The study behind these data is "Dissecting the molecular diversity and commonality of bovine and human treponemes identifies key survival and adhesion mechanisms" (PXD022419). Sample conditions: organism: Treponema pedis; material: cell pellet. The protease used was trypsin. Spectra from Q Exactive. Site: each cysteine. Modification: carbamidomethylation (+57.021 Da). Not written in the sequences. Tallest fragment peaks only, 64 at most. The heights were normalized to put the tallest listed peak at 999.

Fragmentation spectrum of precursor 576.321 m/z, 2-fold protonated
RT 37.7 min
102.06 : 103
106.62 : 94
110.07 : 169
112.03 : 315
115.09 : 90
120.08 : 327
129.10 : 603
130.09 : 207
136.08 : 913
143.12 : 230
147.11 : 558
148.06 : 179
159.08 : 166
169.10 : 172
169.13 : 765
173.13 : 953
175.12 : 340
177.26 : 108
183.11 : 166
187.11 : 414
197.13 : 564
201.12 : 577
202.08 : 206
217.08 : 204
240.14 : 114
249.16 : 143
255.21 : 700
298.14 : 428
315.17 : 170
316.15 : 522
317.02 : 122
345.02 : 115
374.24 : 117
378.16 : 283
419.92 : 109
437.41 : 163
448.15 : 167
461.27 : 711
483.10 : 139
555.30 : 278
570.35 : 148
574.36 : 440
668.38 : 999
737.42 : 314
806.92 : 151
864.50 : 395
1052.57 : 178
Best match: VTDVYISNLK (confidence 0.99)
Modified residues: none
Explained intensity: 47%
Bond coverage: 8 of 9
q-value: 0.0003
Stretches of unproven order: N8-L9
Ion assignments: 129.10 y_1-H2O | 130.09 y_1-NH3 | 136.08 immonium Y | 147.11 y_1 | 173.13 a_2 | 183.11 b_2-H2O | 201.12 b_2 | 298.14 b_3-H2O | 315.17 internal ISN | 316.15 b_3 | 374.24 y_3 | 378.16 internal DVY | 461.27 y_4 | 574.36 y_5 | 737.42 y_6 | 1052.57 y_9